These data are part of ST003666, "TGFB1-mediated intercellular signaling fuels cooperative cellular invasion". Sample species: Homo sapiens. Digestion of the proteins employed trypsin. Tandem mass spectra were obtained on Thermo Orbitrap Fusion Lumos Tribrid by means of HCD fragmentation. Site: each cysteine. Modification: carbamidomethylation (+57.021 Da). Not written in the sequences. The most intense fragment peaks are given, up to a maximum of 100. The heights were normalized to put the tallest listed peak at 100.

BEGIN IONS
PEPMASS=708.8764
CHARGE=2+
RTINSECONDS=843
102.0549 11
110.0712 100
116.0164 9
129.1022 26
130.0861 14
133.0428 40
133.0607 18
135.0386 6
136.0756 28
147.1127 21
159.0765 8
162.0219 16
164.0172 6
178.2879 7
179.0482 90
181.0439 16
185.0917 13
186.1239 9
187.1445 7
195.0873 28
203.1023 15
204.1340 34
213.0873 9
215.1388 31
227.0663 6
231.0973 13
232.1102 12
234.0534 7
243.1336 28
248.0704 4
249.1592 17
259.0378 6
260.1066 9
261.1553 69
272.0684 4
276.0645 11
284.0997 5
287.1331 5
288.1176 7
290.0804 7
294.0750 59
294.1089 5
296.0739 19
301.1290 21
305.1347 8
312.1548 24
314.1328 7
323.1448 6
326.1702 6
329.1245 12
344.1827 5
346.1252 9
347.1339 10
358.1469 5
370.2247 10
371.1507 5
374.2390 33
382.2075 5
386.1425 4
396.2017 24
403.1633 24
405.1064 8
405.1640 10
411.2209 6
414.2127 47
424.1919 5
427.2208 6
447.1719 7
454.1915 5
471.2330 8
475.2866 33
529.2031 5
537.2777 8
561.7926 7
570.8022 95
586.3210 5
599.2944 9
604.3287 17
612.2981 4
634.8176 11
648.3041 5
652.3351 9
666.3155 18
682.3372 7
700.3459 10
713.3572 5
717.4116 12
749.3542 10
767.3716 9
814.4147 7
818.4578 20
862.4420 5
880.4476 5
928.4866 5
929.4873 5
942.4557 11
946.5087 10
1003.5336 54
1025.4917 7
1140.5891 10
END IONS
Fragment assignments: 147.1127 [y1], 204.1340 [y2], 261.1553 [y3], 374.2390 [y4], 475.2866 [y5], 604.3287 [y6], 717.4116 [y7], 818.4578 [y8], 1003.5336 [y10], 1140.5891 [y11], 570.8022 [y11^2+], 652.3351 [y12^2+], 414.2127 [b3], 471.2330 [b4], 599.2944 [b5], 700.3459 [b6], 129.1022 [y1-18], 130.0861 [y1-17], 186.1239 [y2-18], 586.3210 [y6-18], 929.4873 [y9-17], 561.7926 [y11-18^2+], 396.2017 [b3-18], 249.1592 [a2], 187.1445 [internal TL-28], 195.0873 [internal HG], 203.1023 [internal ET-28], 213.0873 [internal ET-18], 215.1388 [internal TL], 231.0973 [internal ET], 243.1336 [internal LE], 287.1331 [internal GQT], 301.1290 [internal YH], 323.1448 [internal HGQ], 326.1702 [internal TLE-18], 344.1827 [internal TLE], 424.1919 [internal HGQT], 102.0549 [Imm-E], 110.0712 [Imm-H], 136.0756 [Imm-Y]
Hits:
#1 LYHGQTLETLGGK 0.99
Modified residues: none | Precursor mass error: -1.9 ppm | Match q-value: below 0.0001 | Observed mass: 1415.738 Da | Peptide ends: one end was not made by the enzyme